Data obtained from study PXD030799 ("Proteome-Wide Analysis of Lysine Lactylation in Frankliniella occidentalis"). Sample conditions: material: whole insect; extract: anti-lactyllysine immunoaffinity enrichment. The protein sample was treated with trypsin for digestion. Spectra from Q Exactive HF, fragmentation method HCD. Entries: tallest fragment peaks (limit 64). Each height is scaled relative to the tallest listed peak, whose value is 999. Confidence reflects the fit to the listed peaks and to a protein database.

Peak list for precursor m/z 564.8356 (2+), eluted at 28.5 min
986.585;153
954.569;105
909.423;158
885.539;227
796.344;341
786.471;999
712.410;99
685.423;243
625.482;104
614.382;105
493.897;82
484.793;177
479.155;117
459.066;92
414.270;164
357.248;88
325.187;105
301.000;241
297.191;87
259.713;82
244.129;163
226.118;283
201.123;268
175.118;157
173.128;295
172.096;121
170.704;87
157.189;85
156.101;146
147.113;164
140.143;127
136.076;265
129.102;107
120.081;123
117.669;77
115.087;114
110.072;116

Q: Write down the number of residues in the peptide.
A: The peptide has 11 residues.

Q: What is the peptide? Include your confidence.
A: AATVTAK[Lactyl]GPLK
Est. probability: 90%
Next best: nothing close

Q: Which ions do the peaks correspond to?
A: 115.087 is a(2); 129.102 is y(1)-H2O; 147.113 is y(1); 173.128 is TV-CO internal; 201.123 is TV internal; 226.118 is b(3)-H2O; 244.129 is b(3); 325.187 is b(4)-H2O; 357.248 is y(3); 414.270 is y(4); 484.793 is y(9)-H2O(2+); 614.382 is y(5); 685.423 is y(6); 786.471 is y(7); 885.539 is y(8); 986.585 is y(9)